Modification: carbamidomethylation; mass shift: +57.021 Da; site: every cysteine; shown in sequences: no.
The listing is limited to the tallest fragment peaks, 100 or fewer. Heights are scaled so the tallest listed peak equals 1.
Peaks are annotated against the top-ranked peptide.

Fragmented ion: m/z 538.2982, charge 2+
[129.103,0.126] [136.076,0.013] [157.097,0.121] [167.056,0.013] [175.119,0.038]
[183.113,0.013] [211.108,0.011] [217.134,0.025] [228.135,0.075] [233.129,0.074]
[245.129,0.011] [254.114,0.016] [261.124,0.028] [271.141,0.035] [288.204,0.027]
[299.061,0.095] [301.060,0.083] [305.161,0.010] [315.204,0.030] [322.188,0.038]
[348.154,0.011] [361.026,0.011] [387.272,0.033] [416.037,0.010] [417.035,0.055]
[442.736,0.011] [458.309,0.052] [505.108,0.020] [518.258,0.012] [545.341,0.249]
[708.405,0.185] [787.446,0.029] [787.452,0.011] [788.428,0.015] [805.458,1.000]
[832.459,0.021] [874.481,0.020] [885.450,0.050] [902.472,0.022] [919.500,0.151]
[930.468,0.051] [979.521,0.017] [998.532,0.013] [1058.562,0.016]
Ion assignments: 175.12: y1+ +R, 288.20: y2+ +L, 387.27: y3+ +V, 458.31: y4+ +A, 545.34: y5+ +S, 708.41: y6+ +Y, 805.46: y7+ +P, 919.50: y8+ +N, 157.10: b1+ +[Carbamyl]-L, 271.14: b2+ +N, 787.45: y7-H2O+, 788.43: y7-NH3+, 902.47: y8-NH3+, 254.11: b2-NH3+, 129.10: a1+, 233.13: internal-PY-CO, 261.12: internal-PY, 348.15: internal-PYS, 518.26: internal-PYSAV, 136.08: imm. Y
Candidates, best first:
1) [Carbamyl]-LNPYSAVLR, probability 85%
Modified residues: carbamylation on the N-terminus
Calculated mass: 1074.5822 Da
Bond coverage: 8 of 8
Precursor neutral mass: 1074.582 Da

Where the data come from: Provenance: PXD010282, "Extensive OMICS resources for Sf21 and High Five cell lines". Organisms in this study: Spodoptera frugiperda and Trichoplusia ni. The sample: strain: High Five; material: cells; extract: tryptic peptides, high pH reversed-phase prefractionated; method: MaxQuant Andromeda peak list, HCD FTMS. Digestion: trypsin. Multiply charged fragments may be listed at their singly charged m/z, since the data were charge-deconvoluted.